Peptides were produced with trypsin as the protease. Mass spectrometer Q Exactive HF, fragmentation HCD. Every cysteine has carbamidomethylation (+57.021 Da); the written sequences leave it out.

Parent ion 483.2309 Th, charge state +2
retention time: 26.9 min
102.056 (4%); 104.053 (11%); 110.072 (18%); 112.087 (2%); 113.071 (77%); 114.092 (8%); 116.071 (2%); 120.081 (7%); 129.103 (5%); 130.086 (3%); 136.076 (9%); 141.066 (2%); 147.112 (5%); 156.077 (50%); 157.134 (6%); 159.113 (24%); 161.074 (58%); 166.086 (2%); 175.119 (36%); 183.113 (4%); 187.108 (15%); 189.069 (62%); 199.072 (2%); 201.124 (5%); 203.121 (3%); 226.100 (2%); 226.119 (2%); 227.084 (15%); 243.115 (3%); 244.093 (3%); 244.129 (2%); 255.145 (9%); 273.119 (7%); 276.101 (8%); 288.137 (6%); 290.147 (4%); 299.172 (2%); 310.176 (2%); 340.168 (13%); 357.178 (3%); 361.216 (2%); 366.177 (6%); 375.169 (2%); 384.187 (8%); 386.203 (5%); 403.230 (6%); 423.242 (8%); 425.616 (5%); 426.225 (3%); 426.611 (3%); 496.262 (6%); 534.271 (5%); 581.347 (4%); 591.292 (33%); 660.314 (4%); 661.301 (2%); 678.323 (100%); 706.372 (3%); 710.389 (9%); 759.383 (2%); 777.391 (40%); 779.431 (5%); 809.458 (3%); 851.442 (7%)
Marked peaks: 175.12 = y1, 290.15 = y2, 403.23 = y3, 534.27 = y4, 591.29 = y5, 678.32 = y6, 777.39 = y7, 189.07 = b2, 288.14 = b3, 375.17 = b4, 273.12 = y2-NH3, 386.20 = y3-NH3, 660.31 = y6-H2O, 661.30 = y6-NH3, 759.38 = y7-H2O, 161.07 = a2, 159.11 = VS-CO internal, 187.11 = VS internal, 226.12 = VSG-H2O internal, 244.13 = VSG internal, 276.10 = SGM internal, 104.05 = imm M, 112.09 = imm R-NH3
Top hit: GMVSGMIDR (high)
Monoisotopic mass: 964.4470 Da
Precursor mass error: +0.2 ppm
Share of listed intensity explained: 57%
Backbone bonds with an ion: 7 of 8
Observed mass: 964.447 Da